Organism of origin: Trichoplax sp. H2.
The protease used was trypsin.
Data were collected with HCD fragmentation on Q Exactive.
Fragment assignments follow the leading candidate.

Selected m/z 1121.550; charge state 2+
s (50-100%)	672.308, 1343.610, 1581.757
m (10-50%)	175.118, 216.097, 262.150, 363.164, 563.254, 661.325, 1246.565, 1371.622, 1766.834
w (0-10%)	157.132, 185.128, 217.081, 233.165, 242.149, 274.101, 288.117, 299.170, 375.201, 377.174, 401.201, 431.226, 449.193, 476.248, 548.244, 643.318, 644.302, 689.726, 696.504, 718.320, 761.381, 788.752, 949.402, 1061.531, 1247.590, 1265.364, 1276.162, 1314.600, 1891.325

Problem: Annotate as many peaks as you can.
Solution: y1 = 175.118, y2 = 262.150, y3 = 377.174, y4 = 563.254, y6 = 761.381, y11 = 1314.600, y12 = 1371.622, y14 = 1581.757, y16 = 1766.834, b2 = 216.097, b3 = 363.164, b4 = 476.248, b6 = 661.325, b6-H2O = 643.318, b6-NH3 = 644.302, int INA = 299.170, int NFI = 375.201

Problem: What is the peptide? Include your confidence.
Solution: TNFINAPIGGFADYVVWDSR
Posterior probability: 0.99
Lower-ranked matches: nothing close

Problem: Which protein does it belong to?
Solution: Enoyl reductase (ER) domain-containing protein (TRIADDRAFT_60455, B3S894, Trichoplax adhaerens), residues 107 to 126 (shared; other genes: 1).

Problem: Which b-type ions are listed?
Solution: b2, b3, b4 and b6.